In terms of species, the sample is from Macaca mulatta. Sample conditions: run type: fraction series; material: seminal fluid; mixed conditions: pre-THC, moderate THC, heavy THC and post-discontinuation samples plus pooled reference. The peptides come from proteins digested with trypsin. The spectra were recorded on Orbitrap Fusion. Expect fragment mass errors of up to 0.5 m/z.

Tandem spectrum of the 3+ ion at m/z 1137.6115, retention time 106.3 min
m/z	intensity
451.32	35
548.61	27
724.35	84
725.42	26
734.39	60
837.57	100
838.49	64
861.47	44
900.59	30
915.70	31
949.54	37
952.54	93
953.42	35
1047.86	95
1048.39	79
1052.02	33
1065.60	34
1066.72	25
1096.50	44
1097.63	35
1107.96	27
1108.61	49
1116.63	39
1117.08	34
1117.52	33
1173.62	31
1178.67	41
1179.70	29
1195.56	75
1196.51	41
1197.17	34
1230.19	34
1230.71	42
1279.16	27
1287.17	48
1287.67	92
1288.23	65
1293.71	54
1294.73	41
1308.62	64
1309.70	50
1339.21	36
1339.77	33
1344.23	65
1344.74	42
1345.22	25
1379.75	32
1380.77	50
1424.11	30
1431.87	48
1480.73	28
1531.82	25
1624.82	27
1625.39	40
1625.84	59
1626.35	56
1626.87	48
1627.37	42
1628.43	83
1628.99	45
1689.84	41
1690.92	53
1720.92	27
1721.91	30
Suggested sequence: (tmtpro)-LNSDSQFVLAQ(deam)NVGTTHDLLDIC(cam)LK(tmtpro) (45%) or (tmtpro)-LNSDSQFVLAQN(deam)VGTTHDLLDIC(cam)LK(tmtpro) (35%)
Neutral mass: 3409.813 Da
What each peak is (top candidate):
451.32  y(1)+
548.61  b(7)++
724.35  y(3)+
725.42  y(3)+ 13C
734.39  b(4)+
837.57  y(4)+
838.49  y(4)+ 13C
861.47  b(13)++
949.54  b(6)+
952.54  y(5)+
953.42  y(5)+ 13C
1052.02  y(16)++
1065.60  y(6)+
1066.72  y(6)+ 13C
1096.50  b(7)+
1097.63  b(7)+ 13C
1107.96  b(18)-H2O++
1108.61  y(17)++
1117.08  b(18)++
1173.62  b(19)++
1178.67  y(7)+
1179.70  y(7)+ 13C
1195.56  b(8)+
1196.51  b(8)+ 13C
1230.19  b(20)++
1287.67  b(21)++
1293.71  y(8)+
1294.73  y(8)+ 13C
1308.62  b(9)+
1309.70  b(9)+ 13C
1339.21  y(21)++
1344.23  b(22)++
1379.75  b(10)+
1424.11  b(23)++
1480.73  b(24)++ or a(11)+
1531.82  y(10)+
1689.84  y(12)+
1690.92  y(12)+ 13C